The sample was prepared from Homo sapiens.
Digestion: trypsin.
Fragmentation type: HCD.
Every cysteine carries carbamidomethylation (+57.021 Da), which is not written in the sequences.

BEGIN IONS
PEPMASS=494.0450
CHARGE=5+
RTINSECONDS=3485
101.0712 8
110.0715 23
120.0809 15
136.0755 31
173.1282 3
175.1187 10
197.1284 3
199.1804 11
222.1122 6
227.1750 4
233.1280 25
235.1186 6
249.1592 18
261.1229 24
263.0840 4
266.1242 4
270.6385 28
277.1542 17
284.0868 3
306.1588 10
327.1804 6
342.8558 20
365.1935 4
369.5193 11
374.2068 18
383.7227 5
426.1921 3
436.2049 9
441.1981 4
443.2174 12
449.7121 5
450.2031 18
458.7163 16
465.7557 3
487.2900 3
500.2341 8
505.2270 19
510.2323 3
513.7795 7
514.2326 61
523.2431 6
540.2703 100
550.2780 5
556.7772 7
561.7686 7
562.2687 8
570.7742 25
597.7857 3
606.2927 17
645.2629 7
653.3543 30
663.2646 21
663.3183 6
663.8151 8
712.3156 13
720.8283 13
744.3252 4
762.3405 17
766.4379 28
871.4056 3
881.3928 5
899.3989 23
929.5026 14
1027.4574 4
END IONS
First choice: EDRFDVHQLANDPYLLPHMR
Match probability: 99%
Not ruled out: none
Modifications: none
Chemical formula: C109H164N32O32S
Theoretical neutral mass: 2465.1910 Da
Protein match: Serine/threonine-protein kinase tousled-like 1 (TLK1, Q9UKI8)
Residues whose order the peaks leave open: E1-V6
Annotated peaks: 175.1187 y1 +R; 306.1588 y2 +M; 443.2174 y3 +H; 222.1122 y3^2; 540.2703 y4 +P; 270.6385 y4^2; 653.3543 y5 +L; 327.1804 y5^2; 766.4379 y6 +L; 383.7227 y6^2; 929.5026 y7 +Y; 513.7795 y8^2 +P; 342.8558 y8^3; 762.3405 b6; 899.3989 b7 +H; 450.2031 b7^2; 1027.4574 b8 +Q; 514.2326 b8^2; 570.7742 b9^2 +L; 606.2927 b10^2 +A; 663.3183 b11^2 +N; 720.8283 b12^2 +D; 426.1921 y3-NH3; 523.2431 y4-NH3; 645.2629 b5-H2O; 744.3252 b6-H2O; 881.3928 b7-H2O; 441.1981 b7-H2O^2; 505.2270 b8-H2O^2; 561.7686 b9-H2O^2; 597.7857 b10-NH3^2; 712.3156 b12-NH3^2; 871.4056 a7; 199.1804 int LL-CO; 227.1750 int LL; 233.1280 int PY-CO; 235.1186 int PH; 249.1592 int YL-CO; 261.1229 int PY; 266.1242 int HQ; 277.1542 int YL; 365.1935 int VHQ; 374.2068 int PYL; 487.2900 int PYLL; 101.0712 Imm-Q; 110.0715 Imm-H; 120.0809 Imm-F; 136.0755 Imm-Y; 562.2687 b9-H2O^2 M+1; 663.8151 b11^2 M+1